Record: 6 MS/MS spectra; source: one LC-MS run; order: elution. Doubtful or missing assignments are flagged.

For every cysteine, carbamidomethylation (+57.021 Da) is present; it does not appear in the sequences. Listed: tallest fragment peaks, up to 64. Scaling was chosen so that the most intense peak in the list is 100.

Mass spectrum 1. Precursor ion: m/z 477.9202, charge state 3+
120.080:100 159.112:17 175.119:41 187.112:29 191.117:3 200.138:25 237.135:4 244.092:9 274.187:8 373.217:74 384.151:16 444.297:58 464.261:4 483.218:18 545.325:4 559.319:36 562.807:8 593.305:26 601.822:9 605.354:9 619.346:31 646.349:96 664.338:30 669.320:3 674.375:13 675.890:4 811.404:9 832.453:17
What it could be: {"NEGTVVSVSDGIVR": "almost certain"}
Calculated mass: 1430.7365 Da; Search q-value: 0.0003; From protein: ATP synthase subunit alpha (atpA, Q88BX2)
Peak labels: y1 175.119, b2 244.092, y2 274.187, y7^2 373.217, b4-18 384.151, y4 444.297, b5-18 483.218, y5 559.319, y6 646.349, b7-18 669.320, y8 832.453

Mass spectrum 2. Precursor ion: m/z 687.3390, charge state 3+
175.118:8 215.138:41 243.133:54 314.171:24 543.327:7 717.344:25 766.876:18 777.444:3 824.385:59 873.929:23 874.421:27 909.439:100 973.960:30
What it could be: {"IEAVDVTVEQGMREQAER": "highly likely"}
Calculated mass: 2059.0004 Da; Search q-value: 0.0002; From protein: Phosphomethylpyrimidine synthase (thiC, Q88DA5)
Peak labels: y1 175.118, a2 215.138, b2 243.133, b3 314.171, y12^2 717.344, y13^2 766.876, y14^2 824.385, y15^2 873.929, y16^2 909.439, y17^2 973.960

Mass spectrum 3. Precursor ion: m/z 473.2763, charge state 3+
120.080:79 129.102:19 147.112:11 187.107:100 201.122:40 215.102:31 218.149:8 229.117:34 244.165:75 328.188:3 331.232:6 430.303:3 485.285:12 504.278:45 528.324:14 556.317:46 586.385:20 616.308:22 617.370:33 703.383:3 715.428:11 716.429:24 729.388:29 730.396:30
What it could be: {"SRLQAFEGVVIAK": "almost certain"}
Calculated mass: 1416.8089 Da; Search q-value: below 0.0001; From protein: Large ribosomal subunit protein bL19 (rplS, Q88MV3)
Peak labels: imm. F 120.080, y1-18 129.102, y1 147.112, y2-17 201.122, y2 218.149, y3 331.232, y4 430.303, b4 485.285, a5 528.324, b5 556.317, y6 586.385, b6 703.383, y7 715.428

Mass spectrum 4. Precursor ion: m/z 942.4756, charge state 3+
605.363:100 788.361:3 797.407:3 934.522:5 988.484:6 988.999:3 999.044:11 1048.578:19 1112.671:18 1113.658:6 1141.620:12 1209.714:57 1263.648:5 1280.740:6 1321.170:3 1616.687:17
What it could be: {"ANNGDAWVQASGKDMAPPQISAEVLKK": "about even"}
Peak labels: y11^2 605.363, y10 1112.671, y11 1209.714, y24^2 1263.648, y12 1280.740, b16 1616.687

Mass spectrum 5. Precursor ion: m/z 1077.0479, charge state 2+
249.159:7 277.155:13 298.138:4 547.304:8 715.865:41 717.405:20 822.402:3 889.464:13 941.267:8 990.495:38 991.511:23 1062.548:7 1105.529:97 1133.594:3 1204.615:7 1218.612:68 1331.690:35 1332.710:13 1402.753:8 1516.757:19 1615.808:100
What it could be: {"IYASTTNALINTGDGIGMALR as its M+1 isotope": "more likely than not"}
Peak labels: a2 249.159, b2 277.155, y5 547.304, y7 717.405, b8 822.402, y9 889.464, y10 990.495

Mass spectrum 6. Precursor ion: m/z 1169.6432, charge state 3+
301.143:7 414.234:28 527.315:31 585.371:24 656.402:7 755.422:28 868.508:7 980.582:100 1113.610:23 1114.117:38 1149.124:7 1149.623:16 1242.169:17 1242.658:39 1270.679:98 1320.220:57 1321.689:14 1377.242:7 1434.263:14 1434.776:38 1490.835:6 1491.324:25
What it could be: {"ATQLLLDIVGGEAGPVVEAVSEQHLPQVAPVTLR": "highly likely"}
Calculated mass: 3505.9144 Da; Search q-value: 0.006; From protein: Phenylalanine--tRNA ligase beta subunit (pheT, Q88K22)
Peak labels: b4 414.234, b5 527.315, y5 585.371, y6 656.402, b7 755.422, b8 868.508, y9 980.582, y21^2 1113.610, y21^2 M+1 1114.117, y22^2 1149.124, y22^2 M+1 1149.623, y24^2 1242.169, y25^2 1270.679, y26^2 1320.220, b14-17 1321.689, y28^2 1434.263, y28^2 M+1 1434.776, y29^2 1490.835

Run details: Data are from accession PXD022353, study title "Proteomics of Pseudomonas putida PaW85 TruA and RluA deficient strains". organism=Pseudomonas putida KT2440. Conditions of this sample: strain: PaW85 (KT2440 isogenic); material: whole cells; genotype: rluA deletion; medium: M9 glucose + casamino acids; time: mid-log phase. Protease: trypsin. Analysis was carried out on LTQ Orbitrap XL.